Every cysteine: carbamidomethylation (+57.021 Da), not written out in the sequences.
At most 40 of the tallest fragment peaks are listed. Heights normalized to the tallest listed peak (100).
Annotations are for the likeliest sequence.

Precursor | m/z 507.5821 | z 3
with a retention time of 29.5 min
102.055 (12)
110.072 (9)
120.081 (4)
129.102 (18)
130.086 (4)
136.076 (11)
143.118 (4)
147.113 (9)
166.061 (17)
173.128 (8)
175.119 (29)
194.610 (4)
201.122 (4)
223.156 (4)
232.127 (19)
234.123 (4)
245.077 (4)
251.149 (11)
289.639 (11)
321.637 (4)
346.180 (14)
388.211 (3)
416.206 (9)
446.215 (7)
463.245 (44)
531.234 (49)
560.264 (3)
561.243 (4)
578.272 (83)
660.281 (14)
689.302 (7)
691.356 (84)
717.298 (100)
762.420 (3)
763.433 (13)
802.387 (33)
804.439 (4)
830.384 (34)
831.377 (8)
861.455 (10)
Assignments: imm. E = 102.055, y1 = 175.119, y3(2+) = 232.127, int. DE = 245.077, y4(2+) = 289.639, b5-H2O(2+) = 321.637, y5(2+) = 346.180, a3 = 388.211, b3 = 416.206, y3-NH3 = 446.215, y3 = 463.245, b4 = 531.234, y4-H2O = 560.264, y4-NH3 = 561.243, y4 = 578.272, b5 = 660.281, a6 = 689.302, y5 = 691.356, b6 = 717.298, a7 = 802.387, y6 = 804.439, b7 = 830.384, y7 = 861.455
Top candidate: RCVDEGLLDCKR
Reliability: 99%
Modified residues: only the fixed ones
Elemental formula: C60H105N21O21S2
Mass error: +0.6 ppm
Share of listed intensity explained: 81%
Cleavages seen: 8 of 11
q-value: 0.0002
Taxon: Homo sapiens
Precursor neutral mass: 1519.724 Da
Residues the ladder does not order: R1-V3, C10-K11

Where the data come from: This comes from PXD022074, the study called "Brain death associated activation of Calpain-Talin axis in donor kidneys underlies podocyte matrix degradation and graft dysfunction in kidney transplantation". The sample originates from Homo sapiens. Sample conditions: run type: fraction series; material: kidney cortex biopsy, pooled; fraction: gel slice 17. Peptides were generated by digestion with trypsin. The instrument was Q Exactive HF.